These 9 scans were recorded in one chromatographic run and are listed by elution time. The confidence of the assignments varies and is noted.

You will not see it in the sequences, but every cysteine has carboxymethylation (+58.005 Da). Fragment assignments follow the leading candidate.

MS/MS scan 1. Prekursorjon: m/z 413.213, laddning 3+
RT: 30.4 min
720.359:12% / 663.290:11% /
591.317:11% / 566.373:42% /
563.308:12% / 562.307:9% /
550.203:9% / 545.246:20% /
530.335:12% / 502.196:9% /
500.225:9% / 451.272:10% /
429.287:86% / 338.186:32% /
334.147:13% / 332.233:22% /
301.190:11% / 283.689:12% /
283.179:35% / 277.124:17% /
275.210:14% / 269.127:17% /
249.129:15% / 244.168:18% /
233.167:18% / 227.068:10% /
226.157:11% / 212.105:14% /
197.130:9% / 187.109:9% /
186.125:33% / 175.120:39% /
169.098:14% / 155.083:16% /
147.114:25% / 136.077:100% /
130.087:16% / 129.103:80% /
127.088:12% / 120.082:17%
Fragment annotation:
| m/z | ion |
|---|---|
| 147.114 | y_1 +K |
| 275.210 | y_2 +K |
| 332.233 | y_3 +G |
| 429.287 | y_4 +P |
| 530.335 | y_5 +T |
| 277.124 | b_2 +IM(diox) |
| 334.147 | b_3 +G |
| 545.246 | b_5 +PN |
| 129.103 | y_1-H2O |
| 130.087 | y_1-NH3 |
| 249.129 | a_2 |
| 269.127 | internal GPN |
| 283.179 | internal PGK |
| 136.077 | imm. Y |
Candidates, best first:
- IM(diox)GPNYTPGKK (0.90)

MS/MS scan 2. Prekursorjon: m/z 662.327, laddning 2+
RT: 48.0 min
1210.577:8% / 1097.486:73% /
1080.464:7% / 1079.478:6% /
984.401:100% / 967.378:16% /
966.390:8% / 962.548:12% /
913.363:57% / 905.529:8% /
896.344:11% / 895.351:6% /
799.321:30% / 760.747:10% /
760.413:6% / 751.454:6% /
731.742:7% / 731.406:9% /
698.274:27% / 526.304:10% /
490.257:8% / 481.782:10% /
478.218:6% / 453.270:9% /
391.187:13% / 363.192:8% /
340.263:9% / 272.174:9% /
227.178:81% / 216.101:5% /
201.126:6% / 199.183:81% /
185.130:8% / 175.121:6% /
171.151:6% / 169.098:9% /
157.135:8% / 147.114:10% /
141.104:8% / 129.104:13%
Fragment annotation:
| m/z | ion |
|---|---|
| 147.114 | y_1 +K |
| 363.192 | y_3 +TD |
| 478.218 | y_4 +D |
| 698.274 | y_6 +GM(diox) |
| 799.321 | y_7 +T |
| 913.363 | y_8 +N |
| 984.401 | y_9 +A |
| 1097.486 | y_10 +I |
| 1210.577 | y_11 +L |
| 227.178 | b_2 +IL |
| 340.263 | b_3 +I |
| 129.104 | y_1-H2O |
| 895.351 | y_8-H2O |
| 896.344 | y_8-NH3 |
| 966.390 | y_9-H2O |
| 967.378 | y_9-NH3 |
| 1079.478 | y_10-H2O |
| 1080.464 | y_10-NH3 |
| 199.183 | a_2 |
| 157.135 | internal IA-CO |
| 185.130 | internal IA |
| 216.101 | internal NT |
Candidates, best first:
- ILIANTGM(diox)DTDK (0.90)

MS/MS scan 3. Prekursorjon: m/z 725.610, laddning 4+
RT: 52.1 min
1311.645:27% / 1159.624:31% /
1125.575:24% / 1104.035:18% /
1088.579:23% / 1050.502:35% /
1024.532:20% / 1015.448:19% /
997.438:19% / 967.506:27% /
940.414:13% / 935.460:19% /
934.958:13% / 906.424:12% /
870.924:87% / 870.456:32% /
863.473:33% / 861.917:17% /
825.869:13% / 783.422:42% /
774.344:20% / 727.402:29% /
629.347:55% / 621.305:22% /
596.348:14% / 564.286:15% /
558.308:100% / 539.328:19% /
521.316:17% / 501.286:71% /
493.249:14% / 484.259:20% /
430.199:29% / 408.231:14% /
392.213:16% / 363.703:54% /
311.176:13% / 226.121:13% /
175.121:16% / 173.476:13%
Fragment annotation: nothing assigned
Candidates, best first: no confident match

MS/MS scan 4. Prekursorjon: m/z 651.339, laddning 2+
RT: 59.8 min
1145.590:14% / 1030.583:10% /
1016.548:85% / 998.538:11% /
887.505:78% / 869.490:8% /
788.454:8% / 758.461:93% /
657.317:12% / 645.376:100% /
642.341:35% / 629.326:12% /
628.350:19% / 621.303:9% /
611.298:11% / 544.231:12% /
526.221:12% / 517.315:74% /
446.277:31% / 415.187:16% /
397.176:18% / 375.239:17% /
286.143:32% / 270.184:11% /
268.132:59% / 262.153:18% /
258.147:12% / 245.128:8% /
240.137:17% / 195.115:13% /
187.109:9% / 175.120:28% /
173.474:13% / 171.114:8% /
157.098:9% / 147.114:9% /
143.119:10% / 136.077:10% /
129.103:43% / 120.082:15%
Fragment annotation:
| m/z | ion |
|---|---|
| 175.120 | y_1 +R |
| 262.153 | y_2 +S |
| 375.239 | y_3 +L |
| 446.277 | y_4 +A |
| 517.315 | y_5 +A |
| 645.376 | y_6 +Q |
| 758.461 | y_7 +L |
| 887.505 | y_8 +E |
| 1016.548 | y_9 +E |
| 1145.590 | y_10 +E |
| 157.098 | b_1 +(fo)-K |
| 286.143 | b_2 +E |
| 415.187 | b_3 +E |
| 544.231 | b_4 +E |
| 657.317 | b_5 +L |
| 245.128 | y_2-NH3 |
| 628.350 | y_6-NH3 |
| 869.490 | y_8-H2O |
| 998.538 | y_9-H2O |
| 268.132 | b_2-H2O |
| 397.176 | b_3-H2O |
| 526.221 | b_4-H2O |
| 129.103 | a_1 |
| 258.147 | a_2 |
| 642.341 | precursor-H2O^2 |
Candidates, best first:
- (fo)-KEEELQAALSR (0.90)

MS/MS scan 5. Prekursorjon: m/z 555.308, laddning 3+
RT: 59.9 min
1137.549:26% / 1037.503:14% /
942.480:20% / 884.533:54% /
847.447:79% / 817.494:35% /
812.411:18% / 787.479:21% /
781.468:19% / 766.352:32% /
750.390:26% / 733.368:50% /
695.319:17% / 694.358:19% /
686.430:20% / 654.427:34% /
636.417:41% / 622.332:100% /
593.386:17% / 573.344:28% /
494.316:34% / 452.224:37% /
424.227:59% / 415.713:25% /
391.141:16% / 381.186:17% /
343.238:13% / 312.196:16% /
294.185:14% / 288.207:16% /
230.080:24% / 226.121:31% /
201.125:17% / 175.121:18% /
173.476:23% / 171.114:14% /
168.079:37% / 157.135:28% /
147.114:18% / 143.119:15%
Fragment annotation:
| m/z | ion |
|---|---|
| 147.114 | y_1 +K |
| 381.186 | y_3 +M(diox)A |
| 452.224 | y_4 +A |
| 622.332 | y_6 +GL |
| 750.390 | y_7 +Q |
| 847.447 | y_8 +P |
| 424.227 | y_8^2 |
| 343.238 | b_3 +KLT |
| 654.427 | b_6 +PIT |
| 817.494 | b_7 +Y |
| 201.125 | y_2-NH3 |
| 733.368 | y_7-NH3 |
| 415.713 | y_8-NH3^2 |
| 636.417 | b_6-H2O |
| 143.119 | internal GL-CO |
| 171.114 | internal GL |
| 226.121 | internal PQ |
| 294.185 | internal LTP-H2O |
| 312.196 | internal LTP |
Candidates, best first:
- KLTPITYPQGLAM(diox)AK (0.90)

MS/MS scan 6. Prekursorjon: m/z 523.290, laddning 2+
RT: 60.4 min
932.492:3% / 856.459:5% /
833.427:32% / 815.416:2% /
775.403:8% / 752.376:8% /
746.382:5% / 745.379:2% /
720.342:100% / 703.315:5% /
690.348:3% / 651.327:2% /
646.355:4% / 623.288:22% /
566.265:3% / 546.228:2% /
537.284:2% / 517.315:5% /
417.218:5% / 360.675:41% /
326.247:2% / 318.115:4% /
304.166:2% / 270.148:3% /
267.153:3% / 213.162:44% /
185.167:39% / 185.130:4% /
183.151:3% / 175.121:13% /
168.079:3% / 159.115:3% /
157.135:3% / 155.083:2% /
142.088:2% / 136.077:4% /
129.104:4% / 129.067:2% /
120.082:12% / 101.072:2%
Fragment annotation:
| m/z | ion |
|---|---|
| 175.121 | y_1 +R |
| 304.166 | y_2 +E |
| 566.265 | y_4 +M(diox)V |
| 623.288 | y_5 +G |
| 720.342 | y_6 +P |
| 360.675 | y_6^2 |
| 833.427 | y_7 +L |
| 417.218 | y_7^2 |
| 932.492 | y_8 +V |
| 213.162 | b_2 +LV |
| 326.247 | b_3 +L |
| 703.315 | y_6-NH3 |
| 815.416 | y_7-H2O |
| 185.167 | a_2 |
| 155.083 | internal PG |
| 318.115 | internal PGM(diox) |
| 546.228 | internal PGM(diox)VE |
Candidates, best first:
- LVLPGM(diox)VER (0.45)
- IVLPGM(diox)VER (0.45)
Mass alone cannot separate the I and L versions.

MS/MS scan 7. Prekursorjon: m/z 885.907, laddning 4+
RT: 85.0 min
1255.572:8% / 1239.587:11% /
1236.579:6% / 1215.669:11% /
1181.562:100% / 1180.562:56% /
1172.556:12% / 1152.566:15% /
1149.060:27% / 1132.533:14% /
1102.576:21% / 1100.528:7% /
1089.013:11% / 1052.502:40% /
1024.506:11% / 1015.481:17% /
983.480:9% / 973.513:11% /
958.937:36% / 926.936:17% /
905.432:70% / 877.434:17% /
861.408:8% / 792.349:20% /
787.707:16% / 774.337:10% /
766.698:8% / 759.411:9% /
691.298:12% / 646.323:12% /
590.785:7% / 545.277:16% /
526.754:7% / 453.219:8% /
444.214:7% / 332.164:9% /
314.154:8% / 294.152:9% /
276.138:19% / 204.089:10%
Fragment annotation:
| m/z | ion |
|---|---|
| 294.152 | y_2 +M(ox)K |
| 1239.587 | y_10 |
| 958.937 | y_17^2 |
| 1015.481 | y_18^2 +I |
| 1089.013 | y_19^2 +F |
| 1132.533 | y_20^2 +S |
| 787.707 | y_21^3 +P |
| 691.298 | b_5 |
| 792.349 | b_6 +T |
| 905.432 | b_7 +L |
| 453.219 | b_7^2 |
| 1052.502 | b_8 +F |
| 526.754 | b_8^2 |
| 1180.562 | b_9 +Q |
| 590.785 | b_9^2 |
| 926.936 | y_17-CH4SO^2 |
| 983.480 | y_18-CH4SO^2 |
| 1100.528 | y_20-CH4SO^2 |
| 1236.579 | y_22-NH3^2 |
| 774.337 | b_6-H2O |
| 444.214 | b_7-H2O^2 |
| 877.434 | a_7 |
| 1024.506 | a_8 |
| 1152.566 | a_9 |
| 276.138 | internal FQ |
| 314.154 | internal PSF-H2O |
| 332.164 | internal PSF |
Candidates, best first:
- FRCPETLFQPSFIGM(diox)ESAGIHETTYNSIM(ox)K (0.35)
- something else (0.65)

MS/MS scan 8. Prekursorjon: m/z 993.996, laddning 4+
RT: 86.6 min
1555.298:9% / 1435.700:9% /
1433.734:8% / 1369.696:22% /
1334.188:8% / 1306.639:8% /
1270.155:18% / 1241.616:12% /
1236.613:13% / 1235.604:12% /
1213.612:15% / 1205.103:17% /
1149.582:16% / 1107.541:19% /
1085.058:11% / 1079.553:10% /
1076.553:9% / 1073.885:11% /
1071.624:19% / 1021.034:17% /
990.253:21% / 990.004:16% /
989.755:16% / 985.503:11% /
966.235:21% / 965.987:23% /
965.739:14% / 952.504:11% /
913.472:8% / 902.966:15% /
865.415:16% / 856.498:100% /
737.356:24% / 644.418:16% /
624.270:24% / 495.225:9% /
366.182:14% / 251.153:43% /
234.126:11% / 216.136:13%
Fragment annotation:
| m/z | ion |
|---|---|
| 644.418 | y_6 |
| 856.498 | y_8 +PD |
| 1071.624 | y_10 +SK |
| 902.966 | y_16^2 |
| 952.504 | y_17^2 +V |
| 1021.034 | y_18^2 +H |
| 1085.058 | y_19^2 +Q |
| 1149.582 | y_20^2 +E |
| 1213.612 | y_21^2 +Q |
| 1270.155 | y_22^2 +I |
| 1334.188 | y_23^2 +Q |
| 1369.696 | y_24^2 +A |
| 913.472 | y_24^3 |
| 1433.734 | y_25^2 +Q |
| 1079.553 | y_28^3 +QEL |
| 1241.616 | y_32^3 |
| 965.739 | y_33^4 +H |
| 251.153 | b_2 +LH |
| 366.182 | b_3 +D |
| 495.225 | b_4 +E |
| 624.270 | b_5 +E |
| 737.356 | b_6 +I |
| 865.415 | b_7 +Q |
| 1107.541 | b_9 +EL |
| 1235.604 | b_10 +Q |
| 1306.639 | b_11 +A |
| 1076.553 | y_19-NH3^2 |
| 1205.103 | y_21-NH3^2 |
| 989.755 | precursor-NH3^4 |
| 216.136 | internal SK |
| 965.987 | y_33^4 13C |
| 966.235 | y_33^4 13C2 |
| 990.004 | precursor-NH3^4 13C |
| 990.253 | precursor-NH3^4 13C2 |
| 1236.613 | b_10 13C |
Candidates, best first:
- LHDEEIQELQAQIQEQHVQIDM(diox)DVSKPDLTAALR (0.85)
- something else (0.15)

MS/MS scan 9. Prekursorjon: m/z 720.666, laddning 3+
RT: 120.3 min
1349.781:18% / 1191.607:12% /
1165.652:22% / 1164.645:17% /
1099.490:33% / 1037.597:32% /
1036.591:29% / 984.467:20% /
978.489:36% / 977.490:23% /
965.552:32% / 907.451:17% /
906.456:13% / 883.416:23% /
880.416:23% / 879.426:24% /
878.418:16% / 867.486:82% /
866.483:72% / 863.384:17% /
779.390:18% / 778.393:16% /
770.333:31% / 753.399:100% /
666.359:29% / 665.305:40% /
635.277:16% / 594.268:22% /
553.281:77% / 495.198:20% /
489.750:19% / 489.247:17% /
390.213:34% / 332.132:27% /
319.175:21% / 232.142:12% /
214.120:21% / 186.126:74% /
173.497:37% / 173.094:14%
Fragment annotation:
| m/z | ion |
|---|---|
| 770.333 | y_6 |
| 883.416 | y_7 +L |
| 984.467 | y_8 +T |
| 1099.490 | y_9 +D |
| 173.094 | b_2 +TA |
| 635.277 | b_6 |
Candidates, best first:
- TAFDEAIAELDTLN(deam)EESYK (0.85)
- something else (0.15)

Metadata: Biological source: Sus scrofa. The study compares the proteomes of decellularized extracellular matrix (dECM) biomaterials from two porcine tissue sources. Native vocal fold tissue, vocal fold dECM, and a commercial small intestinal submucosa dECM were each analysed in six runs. Experimental condition: material: small intestinal submucosa; treatment: decellularized (commercial). Cleavage enzyme: trypsin. Spectra from Orbitrap Fusion.